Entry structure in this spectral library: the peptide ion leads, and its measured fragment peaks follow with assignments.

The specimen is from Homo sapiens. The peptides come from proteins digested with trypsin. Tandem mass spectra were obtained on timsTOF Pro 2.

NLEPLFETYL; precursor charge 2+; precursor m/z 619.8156
1455.874 = 42.26, 1370.771 = 13.39, 1205.575 = 11.49, 1143.595 = 24.57, 1134.584 = 19.25
1107.525 = 31.88 (b9), 1071.398 = 21.55, 1043.517 = 17.42, 1025.438 = 18.73, 1023.516 = 11.71
1013.551 = 16.49, 986.497 = 12.24, 978.513 = 14.29, 964.431 = 20.21, 947.488 = 16.75
944.474 = 12.02 (b8), 927.452 = 20.51 (b8-NH3), 926.479 = 52.98 (b8-H2O), 910.423 = 14.31, 909.475 = 11.99
897.425 = 10.71, 892.919 = 12.18, 884.435 = 12.54, 882.406 = 12.12, 866.453 = 20.10
863.379 = 43.95, 843.426 = 41.70 (b7), 837.191 = 14.53, 828.413 = 14.21, 826.395 = 16.69 (b7-NH3)
818.419 = 17.03, 814.495 = 15.67, 803.438 = 13.40, 799.404 = 18.70, 798.323 = 15.97
779.297 = 12.23, 770.407 = 15.26, 766.285 = 14.84, 758.388 = 12.24, 751.362 = 20.62 (internal PLFETY)
747.384 = 16.49, 734.364 = 10.35, 733.055 = 12.10, 730.336 = 11.08, 725.872 = 17.21
720.789 = 14.04, 719.432 = 13.90, 717.852 = 10.52, 714.394 = 76.51 (b6), 707.338 = 25.66
698.400 = 15.76, 692.150 = 13.73, 681.408 = 17.24, 672.326 = 17.04 (y5), 668.372 = 24.46
665.244 = 22.11, 661.329 = 13.66, 633.292 = 14.07, 626.333 = 16.66, 622.036 = 18.19
611.379 = 13.81, 608.374 = 16.28, 598.290 = 10.88, 592.849 = 11.80, 590.297 = 27.22
588.296 = 51.17, 575.252 = 14.98, 570.292 = 100.00, 569.300 = 34.52, 567.320 = 66.65 (b5)
565.369 = 12.81, 560.300 = 15.80, 556.305 = 12.05, 553.324 = 23.38, 550.276 = 11.44
542.236 = 13.81, 540.365 = 13.56, 539.311 = 11.83, 537.262 = 22.73, 525.260 = 29.44 (y4)
508.274 = 12.22, 498.294 = 10.80, 491.776 = 24.56, 487.245 = 59.67, 463.216 = 13.82
459.257 = 18.75, 454.904 = 22.78, 454.221 = 33.67 (b4), 442.254 = 10.49, 404.723 = 19.29
403.275 = 19.17, 394.165 = 14.17, 383.949 = 12.40, 378.168 = 25.46 (internal FET), 361.140 = 13.59
360.165 = 54.20, 357.172 = 13.57 (b3), 340.186 = 15.00 (internal LEP), 295.161 = 32.18 (y2), 228.136 = 23.38 (b2)
Confidence in the match: 99%